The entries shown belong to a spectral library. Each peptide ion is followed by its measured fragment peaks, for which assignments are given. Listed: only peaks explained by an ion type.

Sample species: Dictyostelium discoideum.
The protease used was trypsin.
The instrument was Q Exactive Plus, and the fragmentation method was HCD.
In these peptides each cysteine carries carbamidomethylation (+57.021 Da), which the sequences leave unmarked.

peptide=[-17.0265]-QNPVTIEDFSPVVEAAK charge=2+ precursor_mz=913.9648
1405.721 ... 22 y13
1304.670 ... 19 y12
1191.590 ... 100 y11
1114.508 ... 5 b10
1062.548 ... 27 y10
1027.484 ... 9 b9
947.528 ... 15 y9
904.963 ... 10 precursor-H2O 2+
800.453 ... 35 y8
765.387 ... 10 b7
713.420 ... 38 y7
636.334 ... 19 b6
618.324 ... 85 b6-H2O
523.250 ... 38 b5
517.302 ... 10 y5
505.241 ... 67 b5-H2O
422.203 ... 42 b4
418.229 ... 28 y4
394.209 ... 28 a4
323.135 ... 38 b3
298.177 ... 14 int(PVT)
296.198 ... 5 int(PVV)
295.140 ... 9 a3
289.186 ... 18 y3
284.162 ... 12 int(SPV)
280.166 ... 56 int(PVT-H2O)
266.151 ... 4 int(SPV-H2O)
218.150 ... 12 y2
215.139 ... 10 int(TI)
201.123 ... 5 y2-NH3
197.128 ... 19 int(PV)
187.144 ... 12 int(TI-CO)
185.092 ... 5 int(SP)
169.134 ... 43 int(PV-CO)
157.097 ... 5 int(SP-CO)
147.113 ... 16 y1
130.086 ... 10 y1-NH3
129.102 ... 10 y1-H2O
P(correct): 0.99

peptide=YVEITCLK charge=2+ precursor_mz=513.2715
862.466 ... 7 y7
763.403 ... 76 y6
745.393 ... 8 y6-H2O
634.362 ... 17 y5
521.275 ... 18 y4
504.269 ... 7 precursor-H2O 2+
420.227 ... 13 y3
392.182 ... 10 b3
375.167 ... 2 int(ITC)
263.139 ... 37 b2
262.086 ... 7 int(TC)
260.197 ... 7 y2
243.134 ... 4 int(EI)
235.144 ... 88 a2
229.118 ... 4 int(VE)
215.139 ... 10 int(IT)
201.124 ... 4 int(VE-CO)
197.129 ... 10 int(IT-H2O)
147.113 ... 13 y1
136.076 ... 100 Y immonium
133.043 ... 2 C(cam) immonium
130.086 ... 7 y1-NH3
129.103 ... 15 y1-H2O
P(correct): 0.99

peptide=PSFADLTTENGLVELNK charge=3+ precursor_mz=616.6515
1133.511 ... 17 b11
886.500 ... 46 y8
815.399 ... 15 b8-H2O
772.459 ... 36 y7
732.352 ... 24 b7
714.348 ... 26 b7-H2O
631.308 ... 41 b6
613.300 ... 15 b6-H2O
610.980 ... 37 precursor-NH3 3+
610.647 ... 29 precursor-H2O 3+
602.352 ... 100 y5
518.225 ... 67 b5
503.286 ... 61 y4
500.214 ... 19 b5-H2O
403.197 ... 16 b4
374.240 ... 34 y3
332.162 ... 13 b3
285.156 ... 15 int(NGL)
261.156 ... 54 y2
244.129 ... 14 y2-NH3
229.119 ... 34 int(DL)
203.103 ... 15 int(TT)
201.122 ... 21 int(DL-CO)
185.092 ... 37 b2
171.112 ... 14 int(GL)
167.081 ... 23 b2-H2O
157.097 ... 18 a2
147.113 ... 37 y1
130.086 ... 21 y1-NH3
129.103 ... 64 y1-H2O
P(correct): 0.99

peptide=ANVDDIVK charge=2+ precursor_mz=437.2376
802.433 ... 14 y7
785.403 ... 22 y7-NH3
710.335 ... 7 b7-NH3
688.388 ... 100 y6
611.265 ... 5 b6-NH3
589.319 ... 76 y5
498.186 ... 5 b5-NH3
474.292 ... 32 y4
444.173 ... 3 int(NVDD)
443.212 ... 12 int(VDDI)
428.724 ... 18 precursor-NH3 2+
401.721 ... 8 y7 2+
383.156 ... 9 b4-NH3
359.263 ... 9 y3
344.145 ... 13 int(DDI)
330.129 ... 25 int(VDD)
285.156 ... 12 b3
268.129 ... 6 b3-NH3
246.181 ... 39 y2
231.061 ... 3 int(DD)
229.118 ... 12 int(DI)
228.171 ... 6 y2-H2O
215.102 ... 4 int(VD)
214.118 ... 7 int(NV)
213.159 ... 5 int(IV)
201.124 ... 14 int(DI-CO)
186.123 ... 13 int(NV-CO)
186.087 ... 90 b2
185.165 ... 11 int(IV-CO)
169.061 ... 43 b2-NH3
158.092 ... 10 a2
147.113 ... 60 y1
130.086 ... 32 y1-NH3
129.103 ... 31 y1-H2O
P(correct): 0.99

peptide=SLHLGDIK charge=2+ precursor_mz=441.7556
682.390 ... 16 y6
623.316 ... 46 b6
545.331 ... 17 y5
508.288 ... 3 b5
451.268 ... 8 b4
423.197 ... 43 int(HLGD)
341.697 ... 26 y6 2+
338.181 ... 36 b3
320.172 ... 21 b3-H2O
286.143 ... 9 int(LGD)
260.197 ... 91 y2
251.151 ... 29 int(LH)
242.187 ... 9 y2-H2O
223.156 ... 14 int(LH-CO)
201.124 ... 8 b2
173.129 ... 36 a2
171.113 ... 3 int(LG)
147.113 ... 100 y1
130.087 ... 56 y1-NH3
129.102 ... 90 y1-H2O
P(correct): 0.99